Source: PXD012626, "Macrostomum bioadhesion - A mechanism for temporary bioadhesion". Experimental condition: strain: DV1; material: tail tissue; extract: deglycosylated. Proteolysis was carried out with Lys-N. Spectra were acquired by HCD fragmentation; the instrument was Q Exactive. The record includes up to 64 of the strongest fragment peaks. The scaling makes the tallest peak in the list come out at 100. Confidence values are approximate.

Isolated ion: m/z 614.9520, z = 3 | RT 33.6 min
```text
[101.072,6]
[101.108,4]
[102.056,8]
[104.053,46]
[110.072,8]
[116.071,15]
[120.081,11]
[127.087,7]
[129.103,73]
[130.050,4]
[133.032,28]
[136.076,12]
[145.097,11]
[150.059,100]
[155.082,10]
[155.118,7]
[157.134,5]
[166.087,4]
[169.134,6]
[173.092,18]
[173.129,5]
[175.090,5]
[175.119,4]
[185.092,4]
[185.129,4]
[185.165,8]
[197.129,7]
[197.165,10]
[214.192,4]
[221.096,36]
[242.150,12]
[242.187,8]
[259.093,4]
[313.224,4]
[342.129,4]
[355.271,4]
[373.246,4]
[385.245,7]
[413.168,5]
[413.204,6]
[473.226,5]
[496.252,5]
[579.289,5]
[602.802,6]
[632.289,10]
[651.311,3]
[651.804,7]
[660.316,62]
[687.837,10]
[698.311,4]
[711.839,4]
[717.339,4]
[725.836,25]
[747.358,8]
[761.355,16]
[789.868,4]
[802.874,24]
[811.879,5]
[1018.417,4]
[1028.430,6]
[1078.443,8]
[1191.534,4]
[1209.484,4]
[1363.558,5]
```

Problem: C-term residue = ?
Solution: Methionine (M).

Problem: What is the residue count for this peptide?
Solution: A total of 16 residues.

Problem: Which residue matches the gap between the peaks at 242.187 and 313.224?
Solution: The separation is 71.037, consistent with alanine (A) at residue mass 71.037.

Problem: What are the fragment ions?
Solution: y1 at 150.059 | y2 at 221.096 | b2 at 242.187 | b3 at 313.224 | b10++ at 602.802 | b11++ at 660.316 | b12++ at 725.836 | b13++ at 761.355 | b14++ at 811.879 | b11-H2O++ at 651.311 | b11-NH3++ at 651.804 | b14-H2O++ at 802.874 | a1 at 101.108 | a2 at 214.192 | internal AT-CO at 145.097 | internal AT-H2O at 155.082 | internal LA-CO at 157.134 | internal AT at 173.092 | internal LA at 185.129 | imm Q at 101.072 | imm E at 102.056 | imm M at 104.053 | imm Y at 136.076

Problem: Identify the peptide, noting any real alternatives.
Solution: KLAEQAERYDDMATAM, near certain

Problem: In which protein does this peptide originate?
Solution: 14_3_3 domain-containing protein (A0A1I8IT57), residues 25 to 40; the same sequence is also encoded elsewhere (other genes: 2).